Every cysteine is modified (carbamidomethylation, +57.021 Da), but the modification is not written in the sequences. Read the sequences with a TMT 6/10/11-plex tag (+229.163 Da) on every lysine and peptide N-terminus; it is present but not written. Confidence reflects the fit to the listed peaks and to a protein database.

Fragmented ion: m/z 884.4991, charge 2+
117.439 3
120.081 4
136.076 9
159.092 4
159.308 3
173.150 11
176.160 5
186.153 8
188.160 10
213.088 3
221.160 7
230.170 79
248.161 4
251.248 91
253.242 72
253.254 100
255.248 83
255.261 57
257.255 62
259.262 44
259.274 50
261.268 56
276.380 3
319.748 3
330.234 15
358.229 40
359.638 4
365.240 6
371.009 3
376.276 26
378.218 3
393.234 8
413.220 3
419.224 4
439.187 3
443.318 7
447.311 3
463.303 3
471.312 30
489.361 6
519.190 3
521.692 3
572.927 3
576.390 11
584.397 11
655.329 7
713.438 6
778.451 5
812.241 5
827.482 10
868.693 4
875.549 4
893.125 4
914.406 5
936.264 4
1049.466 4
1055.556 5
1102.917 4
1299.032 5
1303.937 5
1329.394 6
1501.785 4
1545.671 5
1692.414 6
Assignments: 376.276 y1 +K, 489.361 y2 +I, 576.390 y3 +S, 778.451 y5 +SD, 1055.556 y7 +NY, 358.229 b1 +Q, 471.312 b2 +L, 584.397 b3 +I, 713.438 b4 +E, 827.482 b5 +N, 330.234 a1, 443.318 a2, 136.076 imm(Y), 230.170 intact tag
Best candidate: QLIENYSDSIK [99%]
PTMs: only the fixed ones | Formula: C73[13C]8H132N16[15N]2O25 | Calculated mass: 1766.9820 Da | Cleavages seen: 9 of 10 | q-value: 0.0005 | Protein: FAM20 C-terminal domain-containing protein (MGAL_10B039958, A0A8B6DT47) | Residues whose order the peaks leave open: S7-D8

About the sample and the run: Taxon: Mytilus galloprovincialis. Protease: trypsin. Instrument used: LTQ Orbitrap Elite.